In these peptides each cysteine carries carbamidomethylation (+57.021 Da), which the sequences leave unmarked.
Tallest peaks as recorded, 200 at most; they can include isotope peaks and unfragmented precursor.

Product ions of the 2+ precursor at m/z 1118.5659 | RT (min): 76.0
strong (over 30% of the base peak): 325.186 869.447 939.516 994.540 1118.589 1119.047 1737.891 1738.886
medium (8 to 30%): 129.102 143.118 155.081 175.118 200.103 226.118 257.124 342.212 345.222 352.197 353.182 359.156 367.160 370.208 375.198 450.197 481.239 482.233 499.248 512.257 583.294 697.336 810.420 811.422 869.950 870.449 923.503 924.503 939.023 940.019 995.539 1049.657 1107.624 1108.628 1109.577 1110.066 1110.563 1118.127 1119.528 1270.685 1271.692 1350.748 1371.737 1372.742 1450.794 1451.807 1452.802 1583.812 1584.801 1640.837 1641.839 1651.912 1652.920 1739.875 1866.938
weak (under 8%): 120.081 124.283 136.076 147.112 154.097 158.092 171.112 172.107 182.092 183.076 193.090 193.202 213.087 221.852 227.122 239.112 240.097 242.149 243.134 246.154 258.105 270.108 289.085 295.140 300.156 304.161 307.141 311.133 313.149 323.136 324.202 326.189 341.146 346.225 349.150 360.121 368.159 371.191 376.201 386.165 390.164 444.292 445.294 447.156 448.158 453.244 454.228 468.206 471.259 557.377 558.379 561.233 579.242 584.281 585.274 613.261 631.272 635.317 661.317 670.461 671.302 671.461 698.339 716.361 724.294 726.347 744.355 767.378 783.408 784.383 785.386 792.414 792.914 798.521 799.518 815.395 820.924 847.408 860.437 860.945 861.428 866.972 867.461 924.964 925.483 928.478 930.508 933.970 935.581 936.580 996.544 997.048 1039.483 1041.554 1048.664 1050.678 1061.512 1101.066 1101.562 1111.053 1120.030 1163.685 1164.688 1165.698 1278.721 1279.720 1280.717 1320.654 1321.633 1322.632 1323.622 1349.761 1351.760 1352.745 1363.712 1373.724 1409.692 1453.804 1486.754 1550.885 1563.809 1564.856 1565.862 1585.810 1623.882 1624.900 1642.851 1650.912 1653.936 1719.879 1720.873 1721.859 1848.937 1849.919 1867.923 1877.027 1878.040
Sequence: QAGIEPGPDTYLALLNAHAER (secure)
PTMs: none | Calculated mass: 2235.1284 Da | Mass error: -5.0 ppm | Intensity explained: 52% | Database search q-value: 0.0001 | Residues whose order the peaks leave open: Q1-A2
Peak labels: 175.12 = y1+, 304.16 = y2+, 375.20 = y3+, 512.26 = y4+, 583.29 = y5+, 697.34 = y6+, 810.42 = y7+, 923.50 = y8+, 994.54 = y9+, 1107.62 = y10+, 1270.69 = y11+, 1371.74 = y12+, 1486.75 = y13+, 1583.81 = y14+, 792.41 = y14++, 1640.84 = y15+, 820.92 = y15++, 1737.89 = y16+, 869.45 = y16++, 1866.94 = y17+, 933.97 = y17++, 200.10 = b2+, 257.12 = b3+, 370.21 = b4+, 499.25 = b5+, 158.09 = y1-NH3+, 783.41 = y14-H2O++, 1719.88 = y16-H2O+, 1720.87 = y16-NH3+, 860.44 = y16-H2O++, 924.96 = y17-H2O++, 182.09 = b2-H2O+, 183.08 = b2-NH3+, 239.11 = b3-H2O+, 240.10 = b3-NH3+, 352.20 = b4-H2O+, 353.18 = b4-NH3+, 481.24 = b5-H2O+, 635.32 = b7-H2O+, 1409.69 = b14-NH3+, 172.11 = a2+, 342.21 = a4+, 143.12 = int. GI-CO, 155.08 = int. PG, 171.11 = int. GI, 213.09 = int. PD, 242.15 = int. AGI, 243.13 = int. IE, 270.11 = int. GPD, 300.16 = int. GIE, 367.16 = int. PGPD, 371.19 = int. AGIE, 468.21 = int. PGPDT, 631.27 = int. PGPDTY, 661.32 = int. PDTYLA, 136.08 = imm Y, 376.20 = y3+ isotope, 698.34 = y6+ isotope, 792.91 = y14++ isotope, 811.42 = y7+ isotope, 860.95 = y16-H2O++ isotope, 869.95 = y16++ isotope, 870.45 = y16++ 2nd isotope, 924.50 = y8+ isotope, 995.54 = y9+ isotope, 996.54 = y9+ 2nd isotope, 1108.63 = y10+ isotope, 1271.69 = y11+ isotope, 1372.74 = y12+ isotope, 1641.84 = y15+ isotope, 1642.85 = y15+ 2nd isotope, 1738.89 = y16+ isotope, 1739.88 = y16+ 2nd isotope

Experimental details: Sample: Mus musculus. Cleaved with trypsin. Mass spectrometer Q Exactive HF, fragmentation HCD.